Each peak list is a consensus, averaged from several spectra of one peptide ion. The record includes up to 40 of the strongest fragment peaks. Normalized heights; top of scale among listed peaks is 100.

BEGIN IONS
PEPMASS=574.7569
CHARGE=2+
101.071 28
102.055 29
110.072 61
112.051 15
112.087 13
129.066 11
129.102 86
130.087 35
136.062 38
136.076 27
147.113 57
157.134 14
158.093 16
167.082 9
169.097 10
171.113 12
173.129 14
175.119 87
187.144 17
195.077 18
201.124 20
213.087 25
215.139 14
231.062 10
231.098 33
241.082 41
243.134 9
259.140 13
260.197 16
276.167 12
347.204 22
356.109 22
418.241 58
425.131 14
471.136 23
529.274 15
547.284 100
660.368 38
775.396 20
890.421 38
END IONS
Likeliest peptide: EEDDIEAATR (prob. 0.99)
Mods: none; Formula: C45H73N13O22; Explained intensity: 54%; Cleavages seen: 8 of 9; Protein match: PTS system mannitol-specific EIICBA component (mtlA, P00550); Protein positions: 341-350; Species: Escherichia coli; Stretches of unproven order: none
Annotated peaks:
102.055: a1
112.087: immonium R-NH3
158.093: y1-NH3
175.119: y1
215.139: internal IE-CO
231.062: internal DD
231.098: a2
241.082: b2-H2O
243.134: internal IE
259.140: y2-NH3
276.167: y2
347.204: y3
356.109: b3-H2O
418.241: y4
471.136: b4-H2O
529.274: y5-H2O
547.284: y5
660.368: y6
775.396: y7
890.421: y8

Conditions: The sample was sourced from Escherichia coli. Fragment ions were generated by HCD.